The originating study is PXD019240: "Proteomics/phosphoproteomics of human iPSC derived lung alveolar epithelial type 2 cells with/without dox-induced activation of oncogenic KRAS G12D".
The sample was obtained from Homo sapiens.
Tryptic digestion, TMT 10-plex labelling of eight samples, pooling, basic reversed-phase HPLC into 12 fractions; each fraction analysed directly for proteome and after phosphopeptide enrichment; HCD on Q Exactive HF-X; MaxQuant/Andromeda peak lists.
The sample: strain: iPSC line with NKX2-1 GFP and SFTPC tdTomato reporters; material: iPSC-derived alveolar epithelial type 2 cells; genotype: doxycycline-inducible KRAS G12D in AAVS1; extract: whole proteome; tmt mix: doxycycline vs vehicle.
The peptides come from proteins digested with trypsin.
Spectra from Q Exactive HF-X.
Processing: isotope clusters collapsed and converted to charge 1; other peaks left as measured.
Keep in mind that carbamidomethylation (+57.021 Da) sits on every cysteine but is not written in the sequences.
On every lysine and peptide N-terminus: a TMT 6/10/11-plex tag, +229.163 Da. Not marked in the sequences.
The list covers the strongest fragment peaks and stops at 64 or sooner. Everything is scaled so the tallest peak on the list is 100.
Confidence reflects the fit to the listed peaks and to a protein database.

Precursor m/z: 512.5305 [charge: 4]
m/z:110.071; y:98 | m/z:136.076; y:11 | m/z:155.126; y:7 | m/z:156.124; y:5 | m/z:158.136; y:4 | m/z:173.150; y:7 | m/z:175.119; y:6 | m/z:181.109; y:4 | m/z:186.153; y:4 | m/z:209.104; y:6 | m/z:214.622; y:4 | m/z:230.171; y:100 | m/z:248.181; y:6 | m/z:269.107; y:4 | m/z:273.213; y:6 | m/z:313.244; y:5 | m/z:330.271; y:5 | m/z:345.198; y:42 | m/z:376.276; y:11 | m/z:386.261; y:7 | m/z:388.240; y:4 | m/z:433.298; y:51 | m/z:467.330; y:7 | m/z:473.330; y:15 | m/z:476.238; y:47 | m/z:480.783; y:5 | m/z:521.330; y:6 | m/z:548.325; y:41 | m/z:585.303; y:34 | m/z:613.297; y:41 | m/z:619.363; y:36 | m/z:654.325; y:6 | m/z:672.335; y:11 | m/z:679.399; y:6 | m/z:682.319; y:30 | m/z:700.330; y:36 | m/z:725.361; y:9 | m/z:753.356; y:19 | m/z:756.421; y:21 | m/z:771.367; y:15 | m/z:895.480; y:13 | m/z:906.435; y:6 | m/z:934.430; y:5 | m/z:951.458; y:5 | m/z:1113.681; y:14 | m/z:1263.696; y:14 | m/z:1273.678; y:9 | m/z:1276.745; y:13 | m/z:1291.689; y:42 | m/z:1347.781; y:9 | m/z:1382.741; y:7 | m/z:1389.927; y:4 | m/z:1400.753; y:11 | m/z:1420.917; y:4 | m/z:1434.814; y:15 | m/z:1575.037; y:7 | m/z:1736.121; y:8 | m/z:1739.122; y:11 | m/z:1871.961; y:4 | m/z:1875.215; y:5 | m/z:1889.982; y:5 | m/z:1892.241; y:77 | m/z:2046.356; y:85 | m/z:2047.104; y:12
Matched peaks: 376.276 (y1), 433.298 (y2), 548.325 (y3), 619.363 (y4), 756.421 (y5), 1113.681 (y6), 1276.745 (y7), 1347.781 (y8), 1434.814 (y9), 345.198 (b1), 476.238 (b2), 613.297 (b3), 700.330 (b4), 771.367 (b5), 934.430 (b6), 1291.689 (b7), 682.319 (b4-H2O), 753.356 (b5-H2O), 1273.678 (b7-H2O), 585.303 (a3), 672.335 (a4), 906.435 (a6), 1263.696 (a7), 2047.104 (prec), 181.109 (internal-HA-CO), 209.104 (internal-HA), 269.107 (internal-MH), 521.330 (internal-YK), 679.399 (internal-SAYK), 110.071 (Imm-H), 136.076 (Imm-Y), 230.171 (tag ion)
Plausible peptides:
- DMHSAYKHADGK	99%
Formula: C81[13C]12H146N21[15N]3O25S; Calculated mass: 2046.0925 Da; Precursor error: +0.2 ppm; Cleavages seen: 11 of 11; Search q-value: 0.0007; Source protein: U1 small nuclear ribonucleoprotein 70 kDa (SNRNP70, P08621)